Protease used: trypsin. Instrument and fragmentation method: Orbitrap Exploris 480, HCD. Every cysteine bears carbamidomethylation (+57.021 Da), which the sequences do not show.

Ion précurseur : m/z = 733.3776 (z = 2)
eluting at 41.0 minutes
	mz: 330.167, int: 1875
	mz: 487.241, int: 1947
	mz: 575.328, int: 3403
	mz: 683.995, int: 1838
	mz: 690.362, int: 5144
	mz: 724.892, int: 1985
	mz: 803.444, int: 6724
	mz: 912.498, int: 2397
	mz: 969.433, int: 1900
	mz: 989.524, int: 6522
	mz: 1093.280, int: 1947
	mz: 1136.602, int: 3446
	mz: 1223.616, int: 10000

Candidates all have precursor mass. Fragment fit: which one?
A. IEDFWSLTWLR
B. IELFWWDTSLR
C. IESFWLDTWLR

C - IESFWLDTWLR. For the b and y ions, the match counts are 2 for A, 1 for B and 7 for C.

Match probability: 99%
Peak labels: b3 330.167, y4 575.328, y5 690.362, y6 803.444, y7 989.524, y8 1136.602, y9 1223.616